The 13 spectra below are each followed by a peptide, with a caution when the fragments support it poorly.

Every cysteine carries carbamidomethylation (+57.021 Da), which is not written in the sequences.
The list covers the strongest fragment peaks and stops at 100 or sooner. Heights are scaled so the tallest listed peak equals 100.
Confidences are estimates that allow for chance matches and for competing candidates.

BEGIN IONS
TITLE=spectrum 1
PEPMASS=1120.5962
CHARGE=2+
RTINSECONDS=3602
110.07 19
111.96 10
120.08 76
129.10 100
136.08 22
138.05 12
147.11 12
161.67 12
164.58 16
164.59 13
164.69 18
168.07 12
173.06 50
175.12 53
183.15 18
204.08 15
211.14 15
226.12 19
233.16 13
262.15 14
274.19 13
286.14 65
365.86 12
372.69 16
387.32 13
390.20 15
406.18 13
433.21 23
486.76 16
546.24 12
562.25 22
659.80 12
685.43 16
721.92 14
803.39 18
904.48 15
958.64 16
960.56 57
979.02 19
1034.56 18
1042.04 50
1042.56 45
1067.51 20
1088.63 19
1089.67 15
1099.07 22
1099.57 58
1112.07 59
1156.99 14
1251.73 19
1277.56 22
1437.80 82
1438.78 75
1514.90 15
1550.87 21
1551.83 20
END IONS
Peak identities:
  120.08 imm(F)
  136.08 imm(Y)
  173.06 b1
  175.12 y1
  274.19 y2
  286.14 b2
  390.20 internal LFE
  433.21 b3
  562.25 b4
  685.43 y6
  803.39 b6
  904.48 y15^2+
  960.56 y8
  1034.56 y17^2+
  1112.07 prec-NH3^2+
  1251.73 y10
  1437.80 y12
  1550.87 y13
Top hit: [+43.0058]-ELFEQLGEYKFQNALLVR - firm
Modified residues: carbamylation on the N-terminus
Formula: C103H158N26O30
Order not fixed by the main ion series: G7-E8, Y9-K10, F11-Q12, N13-L16

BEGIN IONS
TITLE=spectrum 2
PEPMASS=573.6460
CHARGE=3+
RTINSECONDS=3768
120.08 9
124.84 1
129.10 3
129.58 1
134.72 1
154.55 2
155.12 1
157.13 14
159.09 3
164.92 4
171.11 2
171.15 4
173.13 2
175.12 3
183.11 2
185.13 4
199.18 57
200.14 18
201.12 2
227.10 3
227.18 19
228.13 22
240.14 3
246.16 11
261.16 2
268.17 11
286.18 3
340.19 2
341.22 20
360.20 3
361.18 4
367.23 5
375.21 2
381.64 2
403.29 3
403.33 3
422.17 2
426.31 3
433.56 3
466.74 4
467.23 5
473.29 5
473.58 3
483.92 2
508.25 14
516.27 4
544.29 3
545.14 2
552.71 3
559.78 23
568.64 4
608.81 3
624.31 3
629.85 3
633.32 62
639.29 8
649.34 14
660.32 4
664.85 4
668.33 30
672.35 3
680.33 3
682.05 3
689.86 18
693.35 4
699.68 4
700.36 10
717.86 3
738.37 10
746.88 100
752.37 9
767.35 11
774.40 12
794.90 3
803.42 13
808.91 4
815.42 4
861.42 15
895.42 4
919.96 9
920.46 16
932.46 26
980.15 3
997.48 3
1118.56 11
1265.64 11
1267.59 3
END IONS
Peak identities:
  120.08 imm(F)
  171.11 internal VA
  175.12 y1
  199.18 a2
  200.14 internal IN-CO
  227.18 b2
  228.13 internal IN
  261.16 internal IF
  341.22 b3
  375.21 internal NIF
  466.74 y8^2+
  467.23 y3
  516.27 y9^2+
  559.78 y10^2+
  624.31 y11-H2O^2+
  633.32 y11^2+
  689.86 y12^2+
  738.37 y13-NH3^2+
  746.88 y13^2+
  774.40 y6
  803.42 y14^2+
  861.42 y7
  932.46 y8
  1118.56 y10
  1265.64 y11
Top hit: IINIFSVASGHLYER - firm
Modified residues: none
Formula: C79H123N21O22
Order not fixed by the main ion series: G10-L12, Y13-E14

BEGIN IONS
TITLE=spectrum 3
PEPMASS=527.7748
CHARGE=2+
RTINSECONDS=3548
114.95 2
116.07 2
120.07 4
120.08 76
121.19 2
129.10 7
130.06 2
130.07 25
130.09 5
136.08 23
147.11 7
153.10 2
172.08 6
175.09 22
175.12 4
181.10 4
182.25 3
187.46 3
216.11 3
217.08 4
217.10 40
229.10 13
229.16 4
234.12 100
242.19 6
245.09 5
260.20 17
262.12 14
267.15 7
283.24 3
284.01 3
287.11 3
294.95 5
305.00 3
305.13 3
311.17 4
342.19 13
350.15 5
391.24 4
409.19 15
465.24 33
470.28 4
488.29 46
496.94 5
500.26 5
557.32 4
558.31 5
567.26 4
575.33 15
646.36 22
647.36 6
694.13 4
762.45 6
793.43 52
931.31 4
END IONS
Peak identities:
  120.08 imm(F)
  129.10 y1-H2O
  130.09 y1-NH3
  147.11 y1
  229.10 internal PM
  234.12 a2
  242.19 y2-H2O
  245.09 b2-NH3
  260.20 y2
  262.12 b2
  342.19 internal PML
  391.24 y3
  409.19 b3
  488.29 y4
  557.32 y5-H2O
  567.26 b5
  575.33 y5
  646.36 y6
  793.43 y7
Top hit: NFFASPMLK - firm
Modified residues: none
Formula: C50H75N11O12S
Order not fixed by the main ion series: N1-F2

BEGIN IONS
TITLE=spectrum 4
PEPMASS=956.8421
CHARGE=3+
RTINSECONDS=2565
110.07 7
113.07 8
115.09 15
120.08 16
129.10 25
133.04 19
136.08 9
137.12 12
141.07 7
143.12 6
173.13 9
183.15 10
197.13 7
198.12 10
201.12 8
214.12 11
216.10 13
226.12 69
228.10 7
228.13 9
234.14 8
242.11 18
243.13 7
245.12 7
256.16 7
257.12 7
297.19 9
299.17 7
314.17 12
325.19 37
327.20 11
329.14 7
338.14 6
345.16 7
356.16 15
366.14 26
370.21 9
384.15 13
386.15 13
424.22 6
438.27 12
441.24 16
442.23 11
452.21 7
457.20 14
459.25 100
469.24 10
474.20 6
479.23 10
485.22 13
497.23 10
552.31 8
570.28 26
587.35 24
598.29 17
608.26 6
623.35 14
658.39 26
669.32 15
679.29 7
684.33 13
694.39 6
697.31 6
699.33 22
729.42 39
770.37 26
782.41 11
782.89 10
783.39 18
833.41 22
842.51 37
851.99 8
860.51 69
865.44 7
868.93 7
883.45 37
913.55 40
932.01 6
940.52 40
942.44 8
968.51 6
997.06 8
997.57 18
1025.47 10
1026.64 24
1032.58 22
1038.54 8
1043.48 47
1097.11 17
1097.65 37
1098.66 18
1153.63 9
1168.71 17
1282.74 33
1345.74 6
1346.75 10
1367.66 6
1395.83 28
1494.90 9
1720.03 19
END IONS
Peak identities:
  129.10 y1-H2O
  133.04 imm(C(cam))
  234.14 y2
  256.16 internal AAL
  257.12 internal NAA
  297.19 internal AKP
  299.17 internal INA
  314.17 internal LEA
  325.19 internal PQV
  327.20 internal VIN
  345.16 internal ALC
  370.21 internal INAA
  386.15 internal CPQ
  438.27 internal PQVI
  441.24 y4-H2O
  442.23 y4-NH3
  459.25 y4
  474.20 internal EALC
  485.22 internal CPQV
  587.35 y5
  623.35 internal PQVINA
  658.39 y6
  729.42 y7
  842.51 y8
  851.99 y17-NH3^2+
  860.51 y17^2+
  913.55 y9
  932.01 y18-NH3^2+
  940.52 y18^2+
  997.06 y19^2+
  997.57 y19^2+ iso1
  1026.64 y10
  1032.58 y20^2+
  1097.11 y21^2+
  1153.63 y22^2+
  1168.71 y12
  1282.74 y13
  1395.83 y14
  1494.90 y15
  1720.03 y17
Top hit: [+42.0106]-M[+15.9949]SASQLEALCPQVINAALALAAKPQSK - good
Modified residues: acetylation on the N-terminus and oxidation on M1
Formula: C123H210N34O40S2
Order not fixed by the main ion series: M1-Q5, P11-Q12, P24-Q25, S26-K27

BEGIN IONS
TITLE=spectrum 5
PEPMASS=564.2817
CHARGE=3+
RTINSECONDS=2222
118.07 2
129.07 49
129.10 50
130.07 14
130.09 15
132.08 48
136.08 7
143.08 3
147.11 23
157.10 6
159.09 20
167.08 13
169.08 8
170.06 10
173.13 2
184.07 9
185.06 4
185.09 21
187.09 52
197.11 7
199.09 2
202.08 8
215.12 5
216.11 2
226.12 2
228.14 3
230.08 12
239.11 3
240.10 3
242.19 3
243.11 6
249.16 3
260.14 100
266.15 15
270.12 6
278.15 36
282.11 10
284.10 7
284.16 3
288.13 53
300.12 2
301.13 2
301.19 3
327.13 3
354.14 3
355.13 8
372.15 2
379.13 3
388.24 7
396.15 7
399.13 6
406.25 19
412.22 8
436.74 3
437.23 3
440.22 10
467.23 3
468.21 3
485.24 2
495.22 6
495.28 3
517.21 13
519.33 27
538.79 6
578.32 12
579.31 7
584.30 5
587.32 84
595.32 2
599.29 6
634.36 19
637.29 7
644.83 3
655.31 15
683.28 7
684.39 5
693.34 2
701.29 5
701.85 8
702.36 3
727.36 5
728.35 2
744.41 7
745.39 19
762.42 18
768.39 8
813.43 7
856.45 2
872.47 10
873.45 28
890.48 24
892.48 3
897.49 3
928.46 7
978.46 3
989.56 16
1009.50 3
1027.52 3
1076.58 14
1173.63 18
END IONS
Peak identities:
  159.09 imm(W)
  260.14 a2
  270.12 b2-H2O
  288.13 b2
  517.21 b4
  579.31 y10-NH3^2+
  683.28 b6-H2O
  701.29 b6
  702.36 y12^2+
Top hit: TWNDPSVQQDIKFL - tentative

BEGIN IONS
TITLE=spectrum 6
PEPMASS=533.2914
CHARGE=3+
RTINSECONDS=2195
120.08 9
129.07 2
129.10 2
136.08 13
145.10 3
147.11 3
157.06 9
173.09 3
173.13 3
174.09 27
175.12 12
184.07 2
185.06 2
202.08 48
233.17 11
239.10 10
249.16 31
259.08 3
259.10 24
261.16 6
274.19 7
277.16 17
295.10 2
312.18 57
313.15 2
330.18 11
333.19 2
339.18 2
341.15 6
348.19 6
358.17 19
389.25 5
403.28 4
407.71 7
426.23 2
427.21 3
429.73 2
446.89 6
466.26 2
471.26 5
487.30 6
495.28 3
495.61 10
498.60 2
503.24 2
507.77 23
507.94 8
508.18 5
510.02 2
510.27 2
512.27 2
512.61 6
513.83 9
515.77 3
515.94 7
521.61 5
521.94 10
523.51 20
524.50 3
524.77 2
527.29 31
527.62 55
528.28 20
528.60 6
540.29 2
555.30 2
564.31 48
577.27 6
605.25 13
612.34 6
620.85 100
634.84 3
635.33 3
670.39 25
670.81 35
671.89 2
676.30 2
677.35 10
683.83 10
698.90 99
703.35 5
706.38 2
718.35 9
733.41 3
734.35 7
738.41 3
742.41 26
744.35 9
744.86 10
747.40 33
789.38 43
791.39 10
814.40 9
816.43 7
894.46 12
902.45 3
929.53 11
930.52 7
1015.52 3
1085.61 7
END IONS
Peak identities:
  174.09 a2
  175.12 y1
  184.07 b2-H2O
  185.06 b2-NH3
  202.08 b2
  259.10 b3
  312.18 y2
  330.18 a4
  339.18 y5^2+
  341.15 b4-NH3
  358.17 b4
  407.71 y6^2+
  427.21 y3
  466.26 y12^3+
  471.26 b5
  495.28 y13^3+
  503.24 internal HHLD
  507.77 y8^2+
  527.29 prec-H2O^3+
  527.62 prec-NH3^3+
  540.29 y4
  555.30 y9-H2O^2+
  564.31 y9^2+
  612.34 y10-NH3^2+
  620.85 y10^2+
  634.84 b12-H2O^2+
  635.33 b12-NH3^2+
  670.39 y11^2+
  677.35 y5
  698.90 y12^2+
  733.41 y13-H2O^2+
  742.41 y13^2+
  814.40 y6
Top hit: NSGVILSIHHLDHR - firm
Modified residues: none
Formula: C69H112N24O20
Order not fixed by the main ion series: S7-I8

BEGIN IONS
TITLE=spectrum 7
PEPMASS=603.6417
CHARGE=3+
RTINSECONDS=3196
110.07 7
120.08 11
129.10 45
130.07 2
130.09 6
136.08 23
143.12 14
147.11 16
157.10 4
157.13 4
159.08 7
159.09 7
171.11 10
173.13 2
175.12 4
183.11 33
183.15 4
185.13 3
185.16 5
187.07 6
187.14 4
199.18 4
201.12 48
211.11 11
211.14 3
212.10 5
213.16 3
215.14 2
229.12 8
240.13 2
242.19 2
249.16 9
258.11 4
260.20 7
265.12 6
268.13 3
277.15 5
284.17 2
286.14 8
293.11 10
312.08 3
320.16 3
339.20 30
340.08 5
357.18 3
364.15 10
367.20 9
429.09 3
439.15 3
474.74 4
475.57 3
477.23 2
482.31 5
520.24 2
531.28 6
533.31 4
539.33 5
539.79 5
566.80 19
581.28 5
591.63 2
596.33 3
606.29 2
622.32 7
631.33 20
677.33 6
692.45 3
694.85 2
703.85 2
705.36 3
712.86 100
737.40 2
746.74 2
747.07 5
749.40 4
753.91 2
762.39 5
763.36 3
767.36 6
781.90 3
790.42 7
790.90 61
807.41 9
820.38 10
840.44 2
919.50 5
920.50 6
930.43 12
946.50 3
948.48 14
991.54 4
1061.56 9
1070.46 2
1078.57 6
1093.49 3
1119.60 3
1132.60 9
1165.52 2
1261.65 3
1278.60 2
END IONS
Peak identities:
  129.10 internal VG-CO
  136.08 imm(Y)
  157.10 internal VG
  157.13 internal AL-CO
  159.09 imm(W)
  185.13 internal AL
  201.12 a2
  211.11 b2-H2O
  229.12 b2
  242.19 internal LK
  265.12 internal YE-CO
  268.13 b3-H2O
  286.14 b3
  293.11 internal YE
  320.16 internal GVY
  364.15 internal YEA
  367.20 b4-H2O
  474.74 y8^2+
  477.23 internal YEAL
  531.28 y9^2+
  566.80 y10^2+
  622.32 y11-H2O^2+
  631.33 y11^2+
  703.85 y12-H2O^2+
  705.36 y6
  712.86 y12^2+
  762.39 y13^2+
  781.90 y14-H2O^2+
  790.90 y14^2+
  820.38 y7
  840.44 y15^2+
  948.48 y8
  1061.56 y9
  1132.60 y10
  1261.65 y11
Top hit: EVGVYEALKDDSWLKG - firm
Modified residues: none
Formula: C82H125N19O27
Order not fixed by the main ion series: D11-G16

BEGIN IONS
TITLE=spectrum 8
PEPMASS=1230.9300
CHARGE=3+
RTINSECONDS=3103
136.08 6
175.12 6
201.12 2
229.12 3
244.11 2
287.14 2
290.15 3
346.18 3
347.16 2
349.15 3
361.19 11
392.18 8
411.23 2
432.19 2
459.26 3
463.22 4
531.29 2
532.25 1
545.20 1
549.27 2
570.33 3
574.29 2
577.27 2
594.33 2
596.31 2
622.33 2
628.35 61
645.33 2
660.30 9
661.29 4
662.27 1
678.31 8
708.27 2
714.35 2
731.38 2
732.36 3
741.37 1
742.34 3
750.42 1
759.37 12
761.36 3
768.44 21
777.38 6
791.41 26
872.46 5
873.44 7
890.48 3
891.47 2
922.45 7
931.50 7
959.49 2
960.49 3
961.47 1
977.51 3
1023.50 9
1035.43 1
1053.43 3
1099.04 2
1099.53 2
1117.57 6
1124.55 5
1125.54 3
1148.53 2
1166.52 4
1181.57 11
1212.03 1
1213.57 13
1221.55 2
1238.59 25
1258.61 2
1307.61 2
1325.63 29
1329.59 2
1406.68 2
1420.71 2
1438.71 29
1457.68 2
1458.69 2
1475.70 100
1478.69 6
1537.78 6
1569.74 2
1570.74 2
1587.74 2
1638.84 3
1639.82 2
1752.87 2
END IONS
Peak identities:
  136.08 imm(Y)
  175.12 y1
  201.12 internal SI
  229.12 internal DI
  287.14 internal ANT
  290.15 y2
  349.15 internal YAN
  361.19 y3
  392.18 internal DLY
  463.22 internal DLYA
  531.29 y5
  628.35 y6
  791.41 y7
  922.45 y8
  961.47 b16-NH3^2+
  1023.50 y9
  1099.04 y21-H2O^2+
  1099.53 y21-NH3^2+
  1124.55 y10
  1181.57 y11
  1238.59 y12
  1307.61 y13-H2O
  1325.63 y13
  1420.71 y14-H2O
  1438.71 y14
  1537.78 y15
  1638.84 y16
  1752.87 y17
Top hit: NSIM[+15.9949]KCDVDIRKDLYANTVLSGGTTMYPGIADR - good
Modified residues: oxidation on M4
Formula: C156H256N44O53S3
Order not fixed by the main ion series: N1-A16, G29-I30

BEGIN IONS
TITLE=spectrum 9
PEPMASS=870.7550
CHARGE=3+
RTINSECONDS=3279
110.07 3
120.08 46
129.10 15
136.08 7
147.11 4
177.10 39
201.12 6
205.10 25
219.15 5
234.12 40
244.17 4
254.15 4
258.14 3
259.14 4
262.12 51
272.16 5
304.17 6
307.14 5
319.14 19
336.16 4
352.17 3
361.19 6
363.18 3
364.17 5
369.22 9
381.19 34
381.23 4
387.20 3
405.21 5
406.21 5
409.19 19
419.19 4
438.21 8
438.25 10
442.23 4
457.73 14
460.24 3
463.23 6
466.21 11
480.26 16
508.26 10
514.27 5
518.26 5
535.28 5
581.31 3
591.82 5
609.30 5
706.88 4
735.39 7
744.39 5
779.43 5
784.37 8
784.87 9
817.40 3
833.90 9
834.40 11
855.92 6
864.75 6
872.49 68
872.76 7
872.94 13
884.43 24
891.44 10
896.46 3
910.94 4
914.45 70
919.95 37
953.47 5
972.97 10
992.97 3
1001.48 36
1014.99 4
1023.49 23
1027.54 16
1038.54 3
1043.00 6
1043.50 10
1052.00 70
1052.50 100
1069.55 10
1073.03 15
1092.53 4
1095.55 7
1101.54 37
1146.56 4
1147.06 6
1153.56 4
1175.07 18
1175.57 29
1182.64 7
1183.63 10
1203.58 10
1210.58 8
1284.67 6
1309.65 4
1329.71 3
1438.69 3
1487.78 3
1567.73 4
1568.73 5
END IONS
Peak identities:
  110.07 imm(H)
  120.08 imm(F)
  136.08 imm(Y)
  177.10 a2
  201.12 internal VT
  205.10 b2
  234.12 a3
  262.12 b3
  409.19 b4
  508.26 b5
  609.30 b6
  784.37 y14^2+
  784.87 y14^2+ iso1
  833.90 y15^2+
  834.40 y15^2+ iso1
  864.75 prec-H2O^3+
  884.43 y16^2+
  910.94 y17-H2O^2+
  919.95 y17^2+
  953.47 y8
  992.97 y18-NH3^2+
  1001.48 y18^2+
  1043.00 y19-H2O^2+
  1043.50 y19-NH3^2+
  1052.00 y19^2+
  1052.50 y19^2+ iso1
  1092.53 y20-H2O^2+
  1095.55 y10
  1101.54 y20^2+
  1175.07 y21^2+
  1175.57 y21^2+ iso1
  1203.58 y22^2+
  1210.58 y11
  1309.65 y12
  1438.69 y13
  1567.73 y14
  1568.73 b15-H2O
Top hit: GFGFVTYATVEEVDAAMN[+0.9840]ARPHKV - good
Modified residues: deamidation on N18
Formula: C117H176N30O36S
Order not fixed by the main ion series: G1-F2, M17-V24

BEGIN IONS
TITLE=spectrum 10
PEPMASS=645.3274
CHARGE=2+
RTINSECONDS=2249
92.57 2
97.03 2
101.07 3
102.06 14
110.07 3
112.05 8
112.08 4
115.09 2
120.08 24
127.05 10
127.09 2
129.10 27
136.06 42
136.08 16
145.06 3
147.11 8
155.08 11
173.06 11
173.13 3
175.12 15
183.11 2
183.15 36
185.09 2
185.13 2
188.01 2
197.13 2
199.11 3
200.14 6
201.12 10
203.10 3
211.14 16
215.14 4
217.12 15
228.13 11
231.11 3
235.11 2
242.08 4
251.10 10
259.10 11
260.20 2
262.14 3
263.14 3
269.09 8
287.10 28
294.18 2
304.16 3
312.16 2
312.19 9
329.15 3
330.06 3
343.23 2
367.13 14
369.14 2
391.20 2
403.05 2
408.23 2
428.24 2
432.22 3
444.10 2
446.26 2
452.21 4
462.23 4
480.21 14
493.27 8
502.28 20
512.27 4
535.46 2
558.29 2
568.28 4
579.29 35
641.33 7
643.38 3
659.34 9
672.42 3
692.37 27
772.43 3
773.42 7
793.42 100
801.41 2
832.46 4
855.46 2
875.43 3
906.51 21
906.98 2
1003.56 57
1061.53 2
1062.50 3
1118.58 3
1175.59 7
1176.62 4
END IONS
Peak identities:
  101.07 imm(Q)
  102.06 imm(E)
  120.08 imm(F)
  145.06 a2
  173.06 b2
  175.12 y1
  183.15 internal PI-CO
  197.13 internal IT-H2O
  211.14 internal PI
  215.14 internal IT
  259.10 a3
  269.09 b3-H2O
  287.10 b3
  294.18 internal PIT-H2O
  304.16 y2
  312.19 internal PIT
  367.13 b4-NH3
  432.22 y3
  480.21 b5-NH3
  493.27 y8-H2O^2+
  502.28 y8^2+
  579.29 y4
  692.37 y5
  793.42 y6
  906.51 y7
  1003.56 y8
Top hit: N[+0.9840]GNPITIFQER - tentative; NGN[+0.9840]PITIFQER - tentative

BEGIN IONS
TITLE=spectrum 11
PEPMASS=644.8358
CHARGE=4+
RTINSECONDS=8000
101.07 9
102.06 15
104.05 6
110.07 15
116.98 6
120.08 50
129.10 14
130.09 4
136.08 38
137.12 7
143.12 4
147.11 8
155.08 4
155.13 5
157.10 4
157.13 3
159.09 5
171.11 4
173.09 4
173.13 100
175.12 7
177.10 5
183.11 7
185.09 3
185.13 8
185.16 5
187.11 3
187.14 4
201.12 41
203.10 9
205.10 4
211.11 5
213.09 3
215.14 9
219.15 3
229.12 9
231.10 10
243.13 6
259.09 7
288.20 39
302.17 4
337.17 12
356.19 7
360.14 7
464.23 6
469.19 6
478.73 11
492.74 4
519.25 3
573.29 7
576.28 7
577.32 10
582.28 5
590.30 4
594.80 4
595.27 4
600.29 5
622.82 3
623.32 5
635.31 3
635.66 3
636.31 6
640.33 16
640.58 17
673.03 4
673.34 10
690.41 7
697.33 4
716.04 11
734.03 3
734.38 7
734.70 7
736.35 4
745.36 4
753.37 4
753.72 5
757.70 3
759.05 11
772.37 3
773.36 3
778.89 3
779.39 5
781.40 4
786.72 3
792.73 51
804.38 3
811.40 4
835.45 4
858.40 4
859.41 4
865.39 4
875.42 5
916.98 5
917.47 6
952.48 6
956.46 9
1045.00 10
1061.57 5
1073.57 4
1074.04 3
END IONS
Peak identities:
  102.06 imm(E)
  104.05 imm(M)
  110.07 imm(H)
  136.08 imm(Y)
  157.13 internal LA-CO
  173.13 a2
  175.12 y1
  183.11 b2-H2O
  185.13 internal LA
  187.14 internal LT-CO
  201.12 b2
  203.10 internal TE-CO
  213.09 internal TE-H2O
  215.14 internal LT
  229.12 internal DL
  231.10 internal TE
  243.13 internal EL
  259.09 internal EE
  288.20 y2
  302.17 b3
  360.14 internal TEE
  594.80 y19^4+
  640.33 prec-H2O^4+
  640.58 prec-NH3^4+
  673.03 y16^3+
  673.34 b6
  716.04 y17^3+
  759.05 y18^3+
  778.89 y12^2+
  779.39 y12^2+ iso1
  792.73 y19^3+
  835.45 y13^2+
  916.98 y14^2+
  952.48 y15^2+
  1073.57 y17^2+
Top hit: SLTEELAYLKKNHEEEMKDLR - firm
Modified residues: none
Formula: C111H182N30O38S
Order not fixed by the main ion series: S1-L2, K10-D19

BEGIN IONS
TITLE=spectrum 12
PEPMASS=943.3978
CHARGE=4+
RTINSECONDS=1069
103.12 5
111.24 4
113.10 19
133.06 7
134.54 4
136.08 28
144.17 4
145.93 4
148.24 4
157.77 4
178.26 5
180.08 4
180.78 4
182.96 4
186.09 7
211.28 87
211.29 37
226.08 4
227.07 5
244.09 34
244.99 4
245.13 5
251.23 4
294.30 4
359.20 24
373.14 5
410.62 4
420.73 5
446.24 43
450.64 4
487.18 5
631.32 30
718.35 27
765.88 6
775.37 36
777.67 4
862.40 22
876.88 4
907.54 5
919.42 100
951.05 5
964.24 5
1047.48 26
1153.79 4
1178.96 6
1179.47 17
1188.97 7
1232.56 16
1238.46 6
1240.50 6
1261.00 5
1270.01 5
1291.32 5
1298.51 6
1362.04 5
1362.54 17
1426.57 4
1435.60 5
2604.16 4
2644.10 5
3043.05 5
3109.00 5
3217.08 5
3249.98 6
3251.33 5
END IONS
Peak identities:
  136.08 imm(Y)
  186.09 internal GQ
  226.08 b2-H2O
  227.07 b2-NH3
  244.09 b2
  245.13 y2-NH3
  359.20 y3
  373.14 b3
  446.24 y4
  631.32 y6
  718.35 y7
  775.37 y8
  862.40 y9
  919.42 y10
  1047.48 y11
  1179.47 b25-H2O^2+
  1232.56 y13
  1261.00 b26-H2O^2+
  1270.01 b26^2+
  1298.51 b27^2+
  1362.54 b28^2+
  1426.57 b29^2+
Top hit: DQEGSSTGQSSSHGQHGSGSSQ[+0.9840]SSSYGQQGSGSGQSPSR - speculative; DQEGSSTGQSSSHGQ[+0.9840]HGSGSSQSSSYGQQGSGSGQSPSR - speculative; DQEGSSTGQ[+0.9840]SSSHGQHGSGSSQSSSYGQQGSGSGQSPSR - speculative; DQEGSSTGQSSSHGQHGSGSSQSSSYGQQGSGSGQSPSR isolated at M+1 - speculative

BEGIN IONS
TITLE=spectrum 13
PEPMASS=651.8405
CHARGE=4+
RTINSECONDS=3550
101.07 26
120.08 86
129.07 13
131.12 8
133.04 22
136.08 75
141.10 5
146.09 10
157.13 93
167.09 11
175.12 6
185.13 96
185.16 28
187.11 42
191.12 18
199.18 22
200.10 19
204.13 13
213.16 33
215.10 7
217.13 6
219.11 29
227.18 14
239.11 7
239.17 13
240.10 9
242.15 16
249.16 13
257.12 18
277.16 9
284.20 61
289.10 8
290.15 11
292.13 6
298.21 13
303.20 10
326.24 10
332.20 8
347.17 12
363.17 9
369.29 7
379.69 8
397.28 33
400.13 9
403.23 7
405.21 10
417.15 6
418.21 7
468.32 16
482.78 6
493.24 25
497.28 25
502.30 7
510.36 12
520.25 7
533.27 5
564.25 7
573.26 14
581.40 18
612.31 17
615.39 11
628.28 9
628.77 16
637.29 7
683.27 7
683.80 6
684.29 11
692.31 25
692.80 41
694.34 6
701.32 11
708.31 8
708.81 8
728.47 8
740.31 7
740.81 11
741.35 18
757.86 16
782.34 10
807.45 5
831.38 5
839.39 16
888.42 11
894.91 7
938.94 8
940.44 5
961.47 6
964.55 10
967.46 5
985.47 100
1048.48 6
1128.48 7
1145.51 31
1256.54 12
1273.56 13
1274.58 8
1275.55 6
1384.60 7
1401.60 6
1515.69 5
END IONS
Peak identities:
  101.07 imm(Q)
  120.08 imm(F)
  133.04 imm(C(cam))
  136.08 imm(Y)
  157.13 a2
  185.13 b2
  284.20 b3
  290.15 internal AFA
  298.21 internal LIA
  326.24 internal LVL
  332.20 internal IAF
  347.17 internal FAQ
  397.28 b4
  403.23 internal IAFA
  405.21 internal QYL
  418.21 internal AFAQ
  510.36 b5
  533.27 internal QYLQ
  581.40 b6
  628.77 y10-NH3^2+
  637.29 y10^2+
  692.80 y11-NH3^2+
  701.32 y11^2+
  728.47 b7
  757.86 y12^2+
  839.39 y13^2+
  894.91 y14-NH3^2+
  938.94 y15^2+
  1256.54 y10-NH3
  1384.60 y11-NH3
Top hit: ALVLIAFAQYLQQ[+0.9840]CPFEDHVKL - fair; ALVLIAFAQYLQ[+0.9840]QCPFEDHVKL - speculative

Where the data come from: Species sampled: Homo sapiens. Fragmented by HCD.